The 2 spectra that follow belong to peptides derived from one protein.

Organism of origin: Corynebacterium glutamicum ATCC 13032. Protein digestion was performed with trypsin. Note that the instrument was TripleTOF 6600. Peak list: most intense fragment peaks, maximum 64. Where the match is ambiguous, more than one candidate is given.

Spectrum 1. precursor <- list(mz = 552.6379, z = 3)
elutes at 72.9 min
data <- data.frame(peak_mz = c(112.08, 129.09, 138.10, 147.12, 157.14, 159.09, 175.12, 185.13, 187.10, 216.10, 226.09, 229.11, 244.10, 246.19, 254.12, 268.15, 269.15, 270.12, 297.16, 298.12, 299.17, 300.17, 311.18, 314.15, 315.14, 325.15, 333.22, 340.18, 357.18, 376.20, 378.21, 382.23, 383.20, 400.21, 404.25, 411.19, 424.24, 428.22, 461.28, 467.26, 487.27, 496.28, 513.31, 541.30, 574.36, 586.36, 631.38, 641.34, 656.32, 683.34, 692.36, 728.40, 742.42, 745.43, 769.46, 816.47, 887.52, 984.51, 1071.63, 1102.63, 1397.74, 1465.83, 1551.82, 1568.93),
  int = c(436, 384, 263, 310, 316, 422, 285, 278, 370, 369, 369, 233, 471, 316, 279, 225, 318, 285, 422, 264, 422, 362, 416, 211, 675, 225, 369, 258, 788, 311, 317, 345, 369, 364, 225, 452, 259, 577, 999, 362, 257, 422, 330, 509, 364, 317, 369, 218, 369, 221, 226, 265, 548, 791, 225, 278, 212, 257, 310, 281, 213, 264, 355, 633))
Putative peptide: LANELLDAANGLGASVK
Reliability: 99%
Explained peaks:
147.12 → y1
157.14 → a2
185.13 → b2
216.10 → internal GAS
246.19 → y2
299.17 → b3
314.15 → internal AANG
333.22 → y3
400.21 → y9-NH3^2
404.25 → y4
411.19 → b4-NH3
428.22 → b4
461.28 → y5
513.31 → a5
541.30 → b5
574.36 → y6
631.38 → y7
728.40 → y8-NH3
745.43 → y8
816.47 → y9
887.52 → y10
984.51 → y11-H2O

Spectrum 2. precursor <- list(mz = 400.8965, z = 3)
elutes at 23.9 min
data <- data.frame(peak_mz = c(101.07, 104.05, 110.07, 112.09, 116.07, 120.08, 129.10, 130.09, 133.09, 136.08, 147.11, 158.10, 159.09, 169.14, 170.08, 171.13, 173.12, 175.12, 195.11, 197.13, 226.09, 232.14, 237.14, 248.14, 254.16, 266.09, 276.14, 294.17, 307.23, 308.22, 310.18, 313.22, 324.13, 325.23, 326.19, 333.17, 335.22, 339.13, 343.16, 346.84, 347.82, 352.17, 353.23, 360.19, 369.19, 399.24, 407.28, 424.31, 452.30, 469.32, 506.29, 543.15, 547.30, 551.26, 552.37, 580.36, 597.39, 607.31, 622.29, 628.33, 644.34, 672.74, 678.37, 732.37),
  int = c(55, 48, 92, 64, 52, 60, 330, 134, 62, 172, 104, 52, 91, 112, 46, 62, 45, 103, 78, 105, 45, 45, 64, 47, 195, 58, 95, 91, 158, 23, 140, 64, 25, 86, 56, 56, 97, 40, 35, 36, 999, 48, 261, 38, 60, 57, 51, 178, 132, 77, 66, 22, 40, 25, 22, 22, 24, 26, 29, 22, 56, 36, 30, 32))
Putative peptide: RPVVQDPVYK
Reliability: 99%
Explained peaks:
112.09 → immonium R-NH3
129.10 → y1-H2O
130.09 → y1-NH3
136.08 → immonium Y
147.11 → y1
237.14 → b2-NH3
254.16 → b2
310.18 → y2
325.23 → a3
335.22 → b3-H2O
343.16 → internal VQD
353.23 → b3
360.19 → internal PVY
424.31 → a4
452.30 → b4
506.29 → y4
580.36 → b5
732.37 → y6-NH3

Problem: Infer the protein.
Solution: Small ribosomal subunit protein uS7 (rpsG, Q8NT20).

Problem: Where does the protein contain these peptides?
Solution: RPVVQDPVYK (9-18), LANELLDAANGLGASVK (119-135).

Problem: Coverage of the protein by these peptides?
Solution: Out of 155 residues, 27; that is 17%.